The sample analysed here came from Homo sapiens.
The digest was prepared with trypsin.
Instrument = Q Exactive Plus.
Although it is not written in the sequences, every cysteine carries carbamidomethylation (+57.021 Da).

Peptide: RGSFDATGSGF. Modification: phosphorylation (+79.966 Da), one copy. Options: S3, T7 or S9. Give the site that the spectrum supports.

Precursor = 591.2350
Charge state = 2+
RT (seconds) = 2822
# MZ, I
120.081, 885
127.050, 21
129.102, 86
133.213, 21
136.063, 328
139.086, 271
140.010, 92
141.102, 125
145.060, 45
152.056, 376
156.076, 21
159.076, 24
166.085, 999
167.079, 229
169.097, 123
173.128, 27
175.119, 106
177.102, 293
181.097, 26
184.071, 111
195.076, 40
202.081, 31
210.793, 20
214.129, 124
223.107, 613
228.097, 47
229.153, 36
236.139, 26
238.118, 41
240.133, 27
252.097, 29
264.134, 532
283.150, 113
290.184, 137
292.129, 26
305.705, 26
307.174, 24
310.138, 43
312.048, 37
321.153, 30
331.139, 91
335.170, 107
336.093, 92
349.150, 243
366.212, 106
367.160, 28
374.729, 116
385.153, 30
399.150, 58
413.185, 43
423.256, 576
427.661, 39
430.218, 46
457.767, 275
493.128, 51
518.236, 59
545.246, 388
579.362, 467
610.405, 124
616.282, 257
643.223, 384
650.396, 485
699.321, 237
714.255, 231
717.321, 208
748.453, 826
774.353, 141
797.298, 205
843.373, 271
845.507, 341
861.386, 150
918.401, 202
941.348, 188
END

Supporting ion data: b5+ at 643.223 and b6+ at 714.255. Fit: S3, not T7. Compatible with y3+ at 310.138, b5+ at 643.223 and b6+ at 714.255: S3. Not compatible: S9. S3 is the modified position, so the peptide reads RGS[Phospho]FDATGSGF.

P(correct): 99%
Annotation:
120.08 → F immonium
127.05 → internal GS-H2O
145.06 → internal GS
159.08 → internal TG
166.09 → y1+
184.07 → internal GSG-H2O
202.08 → internal GSG
214.13 → b2+
223.11 → y2+
283.15 → b3-H3PO4+
292.13 → y3-H2O+
310.14 → y3+
349.15 → y4-H2O+
367.16 → y4+
399.15 → b7-H2O++
427.66 → b8-H2O++
430.22 → b4-H3PO4+
545.25 → b5-H3PO4+
616.28 → b6-H3PO4+
643.22 → b5+
714.26 → b6+
717.32 → b7-H3PO4+
774.35 → b8-H3PO4+
797.30 → b7-H2O+
861.39 → b9-H3PO4+
918.40 → b10-H3PO4+
941.35 → b9-H2O+